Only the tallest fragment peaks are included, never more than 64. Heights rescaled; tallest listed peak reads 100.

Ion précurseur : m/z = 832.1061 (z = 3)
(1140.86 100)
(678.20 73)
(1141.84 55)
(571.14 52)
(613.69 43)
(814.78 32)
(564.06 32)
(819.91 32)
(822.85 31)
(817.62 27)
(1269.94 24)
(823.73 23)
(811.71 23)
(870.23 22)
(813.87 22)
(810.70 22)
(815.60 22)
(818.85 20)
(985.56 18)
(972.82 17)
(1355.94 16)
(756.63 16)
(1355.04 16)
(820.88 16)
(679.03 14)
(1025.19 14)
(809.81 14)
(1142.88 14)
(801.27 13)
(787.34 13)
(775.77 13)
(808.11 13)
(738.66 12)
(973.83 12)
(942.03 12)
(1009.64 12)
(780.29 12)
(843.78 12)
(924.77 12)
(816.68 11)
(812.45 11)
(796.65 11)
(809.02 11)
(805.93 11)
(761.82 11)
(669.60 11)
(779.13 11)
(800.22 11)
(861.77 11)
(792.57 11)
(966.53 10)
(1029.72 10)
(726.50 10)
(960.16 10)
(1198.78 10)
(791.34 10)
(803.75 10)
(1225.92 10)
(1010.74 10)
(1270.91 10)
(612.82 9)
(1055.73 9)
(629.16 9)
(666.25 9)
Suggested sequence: SRNPEIQVMAVEPAESPVLSGGVK 90%
Elemental formula: C107H180N30O36S
Theoretical neutral mass: 2493.2897 Da
Precursor mass error: +2.7 ppm
Backbone bonds with an ion: 9 of 23
Neutral mass: 2493.296 Da
Order not fixed by the main ion series: S1-V8, P17-K24
Fragment annotation:
1140.86 → y12
678.20 → b12^2
1141.84 → y12 M+1
571.14 → y12^2
613.69 → b11^2
564.06 → b10^2
1269.94 → y13
870.23 → b16^2
972.82 → y10
1355.94 → b12 M+1
756.63 → y8
1355.04 → b12
738.66 → y8-H2O
973.83 → y10 M+1
843.78 → y9
924.77 → b8
726.50 → b13^2
1225.92 → b11
1270.91 → y13 M+1
1055.73 → b9

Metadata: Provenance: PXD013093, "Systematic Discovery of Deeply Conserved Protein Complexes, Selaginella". Sample origin: Selaginella moellendorffii. Sample conditions: run type: fraction series; material: green tissue; extract: native protein extract, size exclusion chromatography; fraction: SEC fraction 20. Cleaved with trypsin. Instrument of acquisition: Orbitrap Fusion Lumos. Fragment masses are of low resolution, good to about 0.5 m/z.